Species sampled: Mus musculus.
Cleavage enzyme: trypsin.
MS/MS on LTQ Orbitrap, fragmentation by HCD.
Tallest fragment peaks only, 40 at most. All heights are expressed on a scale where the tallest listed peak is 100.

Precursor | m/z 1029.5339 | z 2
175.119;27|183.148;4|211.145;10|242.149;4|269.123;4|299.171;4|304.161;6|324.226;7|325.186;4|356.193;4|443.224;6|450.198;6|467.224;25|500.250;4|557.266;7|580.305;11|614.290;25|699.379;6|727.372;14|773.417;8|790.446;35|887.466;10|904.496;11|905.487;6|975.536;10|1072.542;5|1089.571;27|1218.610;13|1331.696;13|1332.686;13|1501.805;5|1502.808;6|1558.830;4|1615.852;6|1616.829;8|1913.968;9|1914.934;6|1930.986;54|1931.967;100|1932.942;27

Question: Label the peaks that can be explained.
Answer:
  175.119 y1
  304.161 y2
  467.224 y3
  580.305 y4
  790.446 y6
  904.496 y7
  975.536 y8
  1089.571 y9
  1218.610 y10
  1331.696 y11
  1501.805 y13
  1558.830 y14
  1615.852 y15
  1930.986 y20
  242.149 b3
  299.171 b4
  356.193 b5
  443.224 b6
  500.250 b7
  557.266 b8
  614.290 b9
  727.372 b10
  450.198 y3-NH3
  773.417 y6-NH3
  887.466 y7-NH3
  1072.542 y9-NH3
  699.379 a10
  183.148 internal PL-CO
  211.145 internal PL
  324.226 internal PLI
  325.186 internal NPL
  1502.808 y13 M+1

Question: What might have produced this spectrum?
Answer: (me2)-VGGGGSGGGLLENANPLIYER
Confidence: 90%
Close rivals: none in contention